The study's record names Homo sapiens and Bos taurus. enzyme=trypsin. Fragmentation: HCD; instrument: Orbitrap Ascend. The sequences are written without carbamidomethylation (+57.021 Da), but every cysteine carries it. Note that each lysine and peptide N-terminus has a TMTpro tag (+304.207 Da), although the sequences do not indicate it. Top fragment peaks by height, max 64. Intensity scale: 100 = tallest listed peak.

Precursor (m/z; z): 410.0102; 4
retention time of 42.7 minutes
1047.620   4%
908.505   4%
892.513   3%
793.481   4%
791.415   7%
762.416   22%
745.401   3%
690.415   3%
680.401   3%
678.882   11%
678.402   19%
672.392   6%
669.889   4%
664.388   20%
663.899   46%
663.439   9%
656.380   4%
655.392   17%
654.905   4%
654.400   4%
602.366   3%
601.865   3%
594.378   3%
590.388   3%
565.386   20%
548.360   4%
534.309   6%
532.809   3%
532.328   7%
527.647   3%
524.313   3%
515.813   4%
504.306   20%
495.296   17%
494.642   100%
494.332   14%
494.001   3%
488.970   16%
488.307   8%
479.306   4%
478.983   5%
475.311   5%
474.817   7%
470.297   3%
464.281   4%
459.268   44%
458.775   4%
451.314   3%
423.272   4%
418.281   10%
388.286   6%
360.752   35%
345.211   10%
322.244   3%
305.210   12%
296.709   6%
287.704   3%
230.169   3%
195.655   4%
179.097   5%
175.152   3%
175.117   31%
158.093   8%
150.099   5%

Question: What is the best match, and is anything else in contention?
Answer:
1. IRDIDLKR 90%

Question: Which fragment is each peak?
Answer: 459.27 b(5)++; 360.75 y(3)++; 175.12 y(1); 305.21 cleaved tag; 345.21 b(3)++; 488.31 b(7)+++; 158.09 y(1)-NH3; 532.33 y(6)++; 474.82 y(5)++; 672.39 b(3)-NH3; 515.81 b(6)++; 602.37 y(7)-NH3++ isotope; 287.70 b(2)++; 601.87 y(7)-NH3++; 590.39 y(2)-NH3

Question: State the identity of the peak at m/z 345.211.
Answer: Peak m/z 345.211 -> b(3)++: the first 3 residues (IRD), charge 2+.